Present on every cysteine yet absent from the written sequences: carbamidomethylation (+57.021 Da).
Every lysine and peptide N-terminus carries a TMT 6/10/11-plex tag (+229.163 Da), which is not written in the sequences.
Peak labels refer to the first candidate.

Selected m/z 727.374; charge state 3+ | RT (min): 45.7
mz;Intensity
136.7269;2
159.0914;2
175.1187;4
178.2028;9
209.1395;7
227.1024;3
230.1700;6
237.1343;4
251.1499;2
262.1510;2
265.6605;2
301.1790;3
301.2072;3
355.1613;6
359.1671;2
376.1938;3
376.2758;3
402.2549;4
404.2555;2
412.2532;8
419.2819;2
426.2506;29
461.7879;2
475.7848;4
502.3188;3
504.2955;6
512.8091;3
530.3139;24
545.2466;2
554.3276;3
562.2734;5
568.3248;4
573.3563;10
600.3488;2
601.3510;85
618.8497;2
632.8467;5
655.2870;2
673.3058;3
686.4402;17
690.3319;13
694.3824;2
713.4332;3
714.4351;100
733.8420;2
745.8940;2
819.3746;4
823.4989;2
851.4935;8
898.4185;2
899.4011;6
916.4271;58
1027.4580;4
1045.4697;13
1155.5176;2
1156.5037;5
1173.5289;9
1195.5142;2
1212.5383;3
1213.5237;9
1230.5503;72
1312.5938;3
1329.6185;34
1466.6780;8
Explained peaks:
  175.1187 y1
  1329.6185 y10
  1466.6780 y11
  733.8420 y11++
  601.3510 b4
  714.4351 b5
  851.4935 b6
  426.2506 b6++
  1312.5938 y10-NH3
  573.3563 a4
  686.4402 a5
  823.4989 a6
  251.1499 internal LH
  230.1700 whole tag
Best hit: NVASLHFM[Oxidation]LHEAHCLR, probability 60%; or NVSALHFM[Oxidation]LHEAHCLR, probability 30%
Two adjacent residues could be the other way round.
Observed mass: 2179.100 Da

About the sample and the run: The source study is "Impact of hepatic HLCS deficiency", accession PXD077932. Source organism: Mus musculus. The peptides result from digestion with trypsin. Recorded with HCD fragmentation (instrument: Orbitrap Fusion Lumos).